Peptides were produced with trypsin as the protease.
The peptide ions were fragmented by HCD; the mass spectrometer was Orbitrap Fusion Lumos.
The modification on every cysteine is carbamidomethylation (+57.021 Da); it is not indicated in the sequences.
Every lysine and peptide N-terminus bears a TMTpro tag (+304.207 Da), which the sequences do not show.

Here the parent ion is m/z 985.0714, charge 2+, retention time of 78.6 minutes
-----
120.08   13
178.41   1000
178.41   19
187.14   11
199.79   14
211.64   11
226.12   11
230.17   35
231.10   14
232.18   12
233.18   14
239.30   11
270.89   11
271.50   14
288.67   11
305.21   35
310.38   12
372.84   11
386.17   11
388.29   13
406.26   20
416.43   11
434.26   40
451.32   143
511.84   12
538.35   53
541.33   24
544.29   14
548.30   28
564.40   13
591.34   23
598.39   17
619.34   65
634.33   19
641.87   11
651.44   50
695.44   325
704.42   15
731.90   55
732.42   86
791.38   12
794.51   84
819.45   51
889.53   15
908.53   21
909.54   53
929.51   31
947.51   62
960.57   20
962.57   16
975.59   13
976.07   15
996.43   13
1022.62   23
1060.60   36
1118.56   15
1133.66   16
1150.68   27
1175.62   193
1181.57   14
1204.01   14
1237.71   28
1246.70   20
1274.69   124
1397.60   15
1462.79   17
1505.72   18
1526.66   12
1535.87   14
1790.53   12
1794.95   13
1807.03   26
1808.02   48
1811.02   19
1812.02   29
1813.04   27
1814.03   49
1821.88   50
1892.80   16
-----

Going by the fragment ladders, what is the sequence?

Precursor: m/z 985.0714; charge: 2+; neutral mass: 1968.128 Da.

Here is the y series, read from the C-terminus and starting from water plus a proton (19.018):
y1 451.32: +432.30 = K(+304.21)
y2 598.39: +147.07 = F
y3 695.44: +97.05 = P
y4 794.51: +99.07 = V
y5 909.54: +115.03 = D
y6 1022.62: +113.08 = L/I
y7 1150.68: +128.06 = Q
y8 1237.71: +87.03 = S
y ion 1535.87: +298.16 = a gap, not read here
Last y ion to MH+: 433.27 = E with the terminal +304.21

b series, read from the N-terminus, beginning at a proton (1.007):
b1 434.26: +433.25 = E with the terminal +304.21
b2 548.30: +114.04 = N
b3 619.34: +71.04 = A
b4 732.42: +113.08 = L/I
b5 819.45: +87.03 = S
b6 947.51: +128.06 = Q
b7 1060.60: +113.09 = L/I
b8 1175.62: +115.02 = D
b9 1274.69: +99.07 = V
From the end of the b ladder to the whole peptide (MH+, less water): 676.43 = a gap, not read here

matched_peptide = ENALSQLDVPFK; calculated_mass = 1968.118 Da. The steps do not tell L from I, so the letters chosen there are not shown by the ladders.

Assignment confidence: confident, 99%
Labelled peaks:
mz,ion
451.32,y1
598.39,y2
695.44,y3
794.51,y4
909.54,y5
1022.62,y6
1150.68,y7
1237.71,y8
1535.87,y11
434.26,b1
548.30,b2
619.34,b3
732.42,b4
819.45,b5
947.51,b6
1060.60,b7
1175.62,b8
1274.69,b9
1133.66,y7-NH3
406.26,a1
591.34,a3
704.42,a4
1246.70,a9
976.07,precursor-H2O++
120.08,imm(F)
305.21,intact tag